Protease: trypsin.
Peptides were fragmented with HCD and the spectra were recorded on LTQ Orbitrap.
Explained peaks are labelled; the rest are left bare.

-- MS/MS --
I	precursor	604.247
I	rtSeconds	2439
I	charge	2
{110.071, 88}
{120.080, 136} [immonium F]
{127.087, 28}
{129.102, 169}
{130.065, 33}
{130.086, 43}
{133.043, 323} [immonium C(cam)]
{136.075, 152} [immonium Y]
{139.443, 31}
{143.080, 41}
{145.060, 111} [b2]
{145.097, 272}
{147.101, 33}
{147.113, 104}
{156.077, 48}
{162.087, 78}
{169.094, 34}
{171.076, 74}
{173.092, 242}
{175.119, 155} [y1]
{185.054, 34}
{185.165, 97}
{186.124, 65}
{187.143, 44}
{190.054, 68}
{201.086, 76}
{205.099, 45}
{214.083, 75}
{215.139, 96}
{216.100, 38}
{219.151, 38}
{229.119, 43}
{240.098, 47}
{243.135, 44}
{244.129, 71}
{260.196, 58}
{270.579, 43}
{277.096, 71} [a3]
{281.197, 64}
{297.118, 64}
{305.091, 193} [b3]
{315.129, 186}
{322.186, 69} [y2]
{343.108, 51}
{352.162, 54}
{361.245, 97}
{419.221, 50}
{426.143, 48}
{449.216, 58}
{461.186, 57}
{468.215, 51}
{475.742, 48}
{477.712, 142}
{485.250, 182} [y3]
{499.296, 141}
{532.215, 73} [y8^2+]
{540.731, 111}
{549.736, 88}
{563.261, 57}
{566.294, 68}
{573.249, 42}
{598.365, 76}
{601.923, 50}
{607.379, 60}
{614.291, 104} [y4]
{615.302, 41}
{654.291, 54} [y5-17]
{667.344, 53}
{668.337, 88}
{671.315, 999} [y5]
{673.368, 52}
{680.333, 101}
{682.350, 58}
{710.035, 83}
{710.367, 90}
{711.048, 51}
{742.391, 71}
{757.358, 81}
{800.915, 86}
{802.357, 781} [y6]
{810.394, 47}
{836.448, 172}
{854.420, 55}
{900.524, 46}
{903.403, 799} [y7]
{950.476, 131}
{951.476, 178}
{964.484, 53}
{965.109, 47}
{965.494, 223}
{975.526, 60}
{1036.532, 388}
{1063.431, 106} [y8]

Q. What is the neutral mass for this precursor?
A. Result 1206.479 Da; calc: (m/z − 1.00728) × 2.

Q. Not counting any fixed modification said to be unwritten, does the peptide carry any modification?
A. Yes. What should be reported: carbamidomethylation on C3.

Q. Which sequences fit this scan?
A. SGC(+57.02)TMGEYFR (very strong, 99%)

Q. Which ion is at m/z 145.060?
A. The identity of the m/z 145.060 peak is b2: the first 2 residues (SG), charge 1+.

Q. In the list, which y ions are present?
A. y1, y2, y3, y4, y5, y6, y7 and y8.

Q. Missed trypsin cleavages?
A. Zero.

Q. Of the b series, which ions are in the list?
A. b2 and b3.